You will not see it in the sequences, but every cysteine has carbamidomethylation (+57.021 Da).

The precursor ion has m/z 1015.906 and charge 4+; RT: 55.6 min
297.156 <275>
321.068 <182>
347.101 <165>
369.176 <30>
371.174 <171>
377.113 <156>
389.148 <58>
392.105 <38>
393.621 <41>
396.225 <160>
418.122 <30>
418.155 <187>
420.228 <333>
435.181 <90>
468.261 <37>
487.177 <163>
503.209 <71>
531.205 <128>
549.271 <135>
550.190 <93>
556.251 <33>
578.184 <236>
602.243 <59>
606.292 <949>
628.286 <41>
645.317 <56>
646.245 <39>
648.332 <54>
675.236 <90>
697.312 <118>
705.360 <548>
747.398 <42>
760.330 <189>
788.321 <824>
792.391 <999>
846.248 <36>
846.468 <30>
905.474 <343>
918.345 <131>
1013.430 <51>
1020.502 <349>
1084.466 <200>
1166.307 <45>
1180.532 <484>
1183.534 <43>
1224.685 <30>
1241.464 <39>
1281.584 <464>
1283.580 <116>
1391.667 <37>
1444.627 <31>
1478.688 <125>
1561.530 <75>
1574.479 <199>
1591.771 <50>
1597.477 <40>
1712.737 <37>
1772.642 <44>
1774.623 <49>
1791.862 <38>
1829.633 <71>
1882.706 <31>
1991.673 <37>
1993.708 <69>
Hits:
- WACCPIPQAVCCSDGEHCCPNGYTCDLSVGECIK, probability 99%
Modifications: only the fixed ones
Molecular formula: C164H250N48O57S8
Calculated monoisotopic mass: 4059.5905 Da
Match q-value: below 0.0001
Protein match: Putative granulin (A0A3Q0KSR6)
Position in protein: 242-275
Order not fixed by the main ion series: W1-C3, P7-Q8, C11-Y23, C32-K34
Ion assignments: int(PQA) 297.156; int(CC) 321.068; int(GEC) 347.101; int(CPI) 371.174; int(TCD) 377.113; int(CDL) 389.148; int(ACC) 392.105; int(PQAV) 396.225; int(CCP) 418.122; b3 418.155; y3 420.228; int(CCPI) 531.205; y4 549.271; a4 550.190; int(PQAVC) 556.251; b4 578.184; y5 606.292; b5 675.236; y6 705.360; a6 760.330; b6 788.321; y7 792.391; y8 905.474; b8 1013.430; y9 1020.502; b9 1084.466; y10 1180.532; b10 1183.534; y11 1281.584

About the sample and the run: The material is from Schistosoma mansoni. Adult worms perfused from mice at 45 days, fixed in RNAlater, microdissected; sonicated, RapiGest denaturation, reduction/alkylation, trypsin digestion; nano-LC-MS/MS DDA on Q Exactive HF, Orbitrap Fusion (CID/HCD) or Q Exactive (geLC). Sample conditions: material: esophageal fragment; time: adult, 45 days after mouse infection. Proteolysis: trypsin.